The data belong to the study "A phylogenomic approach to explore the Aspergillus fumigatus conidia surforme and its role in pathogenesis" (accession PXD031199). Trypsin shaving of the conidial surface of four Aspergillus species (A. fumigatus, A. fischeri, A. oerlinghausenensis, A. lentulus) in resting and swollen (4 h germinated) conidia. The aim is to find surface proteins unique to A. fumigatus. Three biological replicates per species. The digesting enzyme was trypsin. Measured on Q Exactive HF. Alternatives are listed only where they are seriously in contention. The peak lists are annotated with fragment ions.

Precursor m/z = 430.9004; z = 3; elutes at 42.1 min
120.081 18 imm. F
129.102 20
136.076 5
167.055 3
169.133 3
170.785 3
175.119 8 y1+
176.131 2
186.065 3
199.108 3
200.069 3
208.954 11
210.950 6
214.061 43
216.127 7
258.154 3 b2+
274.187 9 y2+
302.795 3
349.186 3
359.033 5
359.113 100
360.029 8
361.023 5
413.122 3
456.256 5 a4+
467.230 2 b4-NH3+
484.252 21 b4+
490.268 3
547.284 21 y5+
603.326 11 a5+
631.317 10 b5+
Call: RTPEFIGSEVR
Confidence in the match: 0.90
Modified residues: none
Monoisotopic mass: 1289.6728 Da
Error: +5.1 ppm
Bond coverage: 6 of 10
Neutral mass: 1289.679 Da